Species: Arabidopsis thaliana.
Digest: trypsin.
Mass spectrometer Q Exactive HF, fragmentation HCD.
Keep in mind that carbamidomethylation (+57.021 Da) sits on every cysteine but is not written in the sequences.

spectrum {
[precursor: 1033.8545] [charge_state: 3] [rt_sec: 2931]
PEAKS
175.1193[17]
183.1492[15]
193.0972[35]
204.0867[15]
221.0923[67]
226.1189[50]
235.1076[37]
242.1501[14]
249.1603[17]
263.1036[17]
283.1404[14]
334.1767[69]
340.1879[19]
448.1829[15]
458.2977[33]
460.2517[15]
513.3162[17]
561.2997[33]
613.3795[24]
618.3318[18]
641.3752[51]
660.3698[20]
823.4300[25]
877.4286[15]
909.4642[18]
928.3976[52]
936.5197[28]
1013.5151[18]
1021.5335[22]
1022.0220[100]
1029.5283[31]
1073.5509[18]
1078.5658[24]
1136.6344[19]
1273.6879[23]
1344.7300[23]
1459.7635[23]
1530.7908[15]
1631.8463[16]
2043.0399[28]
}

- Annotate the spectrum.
  193.0972  a2
221.0923  b2
226.1189  int PQ
334.1767  b3
460.2517  y5
561.2997  y6
660.3698  y7
823.4300  y8
909.4642  y17(2+)
936.5197  y9
1013.5151  y19-NH3(2+)
1022.0220  y19(2+)
1078.5658  y20(2+)
1136.6344  y11
1273.6879  y12
1344.7300  y13
1459.7635  y14
1530.7908  y15
1631.8463  y16
2043.0399  y19

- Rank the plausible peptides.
  GYLYSGGM(ox)VLPQWTAN(deam)AHTVLYVTGGQAK
Confidence in the match: 98%

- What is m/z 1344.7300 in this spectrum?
  m/z 1344.7300, ion y13, the last 13 residues (AHTVLYVTGGQAK), charge 1+.

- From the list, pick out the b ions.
  b2 and b3.

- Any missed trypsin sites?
  Missed sites: 0.

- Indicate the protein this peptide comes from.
  12S seed storage protein CRD (CRD, Q9ZWA9), residues 322 to 350 (shared; other genes: 2).